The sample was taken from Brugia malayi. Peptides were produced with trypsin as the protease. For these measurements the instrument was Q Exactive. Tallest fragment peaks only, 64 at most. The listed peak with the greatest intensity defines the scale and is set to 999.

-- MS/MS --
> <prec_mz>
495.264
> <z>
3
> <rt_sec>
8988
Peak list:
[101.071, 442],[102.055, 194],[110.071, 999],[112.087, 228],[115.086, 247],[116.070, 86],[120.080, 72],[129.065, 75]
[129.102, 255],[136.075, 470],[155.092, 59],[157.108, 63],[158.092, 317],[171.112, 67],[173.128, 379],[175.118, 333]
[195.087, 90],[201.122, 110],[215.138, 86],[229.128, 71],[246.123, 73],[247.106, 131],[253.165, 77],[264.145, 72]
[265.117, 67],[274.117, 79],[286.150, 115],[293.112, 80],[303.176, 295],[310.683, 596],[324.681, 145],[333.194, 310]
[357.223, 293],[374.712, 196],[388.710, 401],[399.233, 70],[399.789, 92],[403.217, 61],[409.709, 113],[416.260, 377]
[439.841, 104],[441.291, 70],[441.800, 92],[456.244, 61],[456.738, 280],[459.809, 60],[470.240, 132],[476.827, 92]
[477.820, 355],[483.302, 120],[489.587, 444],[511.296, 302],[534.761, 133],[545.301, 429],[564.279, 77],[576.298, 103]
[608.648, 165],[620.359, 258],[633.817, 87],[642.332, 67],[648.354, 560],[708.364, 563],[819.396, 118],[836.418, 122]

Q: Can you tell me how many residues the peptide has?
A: Number of residues: 13.

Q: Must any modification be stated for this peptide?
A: No reportable modification.

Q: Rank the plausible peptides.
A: SLRPGHQYEIGAR
Probability: 0.99

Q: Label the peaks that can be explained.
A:
imm(Q)	101.071
imm(E)	102.055
imm(H)	110.071
imm(R-NH3)	112.087
int. GA	129.065
imm(Y)	136.075
y1-H2O+	157.108
y1-NH3+	158.092
int. IG	171.112
a2+	173.128
y1+	175.118
int. GH	195.087
b2+	201.122
y2-NH3+	229.128
int. YE-CO	265.117
y3-NH3+	286.150
int. YE	293.112
y3+	303.176
b6++	324.681
b3+	357.223
b7++	388.710
y4-NH3+	399.233
y7-H2O++	409.709
y4+	416.260
b8++	470.240
a5+	483.302
precursor-NH3+++	489.587
b5+	511.296
b9++	534.761
y5+	545.301
y10++	564.279
a6+	620.359
y11-NH3++	633.817
y11++	642.332
b6+	648.354
y6+	708.364
y7-NH3+	819.396
y7+	836.418

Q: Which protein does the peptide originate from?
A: Uncharacterized protein (Bm630, A0A4E9EXP0), residues 117 to 129.

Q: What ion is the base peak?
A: The ion observed at m/z 110.071 is imm(H). It represents the immonium ion of histidine.

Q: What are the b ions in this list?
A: b2, b3, b5, b6, b7, b8 and b9.